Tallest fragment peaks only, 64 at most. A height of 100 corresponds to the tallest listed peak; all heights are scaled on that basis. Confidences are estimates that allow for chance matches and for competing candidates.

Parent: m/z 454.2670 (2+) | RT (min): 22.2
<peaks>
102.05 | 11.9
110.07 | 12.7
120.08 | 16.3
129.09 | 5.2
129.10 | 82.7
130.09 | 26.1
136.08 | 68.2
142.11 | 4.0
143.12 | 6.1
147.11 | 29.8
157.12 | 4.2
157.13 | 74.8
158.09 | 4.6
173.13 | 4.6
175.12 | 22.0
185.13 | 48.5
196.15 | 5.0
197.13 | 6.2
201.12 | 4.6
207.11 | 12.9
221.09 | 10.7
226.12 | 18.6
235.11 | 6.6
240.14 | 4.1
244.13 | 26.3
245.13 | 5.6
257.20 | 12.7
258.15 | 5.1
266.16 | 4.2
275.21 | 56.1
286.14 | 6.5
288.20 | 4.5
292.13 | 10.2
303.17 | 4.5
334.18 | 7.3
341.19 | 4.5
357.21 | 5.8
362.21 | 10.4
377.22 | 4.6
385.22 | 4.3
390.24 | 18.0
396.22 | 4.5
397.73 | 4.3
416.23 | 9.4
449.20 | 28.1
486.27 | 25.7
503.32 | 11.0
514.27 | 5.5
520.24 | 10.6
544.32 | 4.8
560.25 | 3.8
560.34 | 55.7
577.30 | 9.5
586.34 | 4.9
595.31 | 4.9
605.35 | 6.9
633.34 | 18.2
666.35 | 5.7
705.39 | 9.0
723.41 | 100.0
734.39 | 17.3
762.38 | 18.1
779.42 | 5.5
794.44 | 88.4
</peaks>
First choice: IAYGLDKK (confidence 0.50); else LAYGLDKK (confidence 0.50)
Neutral mass: 906.519 Da
What each peak is (top candidate): 129.10 (y1-H2O); 130.09 (y1-NH3); 136.08 (Y immonium); 147.11 (y1); 157.13 (a2); 185.13 (b2); 207.11 (int. AY-CO); 221.09 (int. YG); 235.11 (int. AY); 244.13 (int. DK); 257.20 (y2-H2O); 275.21 (y2); 286.14 (int. GLD); 292.13 (int. AYG); 334.18 (int. YGL); 357.21 (int. LDK); 362.21 (y6++); 390.24 (y3); 397.73 (y7++); 449.20 (int. YGLD); 503.32 (y4); 560.34 (y5); 705.39 (y6-H2O); 723.41 (y6); 794.44 (y7)

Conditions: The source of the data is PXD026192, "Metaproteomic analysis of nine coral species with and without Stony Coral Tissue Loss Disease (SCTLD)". Sample conditions: organism: Pseudodiploria clivosa; material: coral nubbin (tissue with skeleton). The peptides come from proteins digested with trypsin. For these measurements the instrument was Orbitrap Fusion Lumos.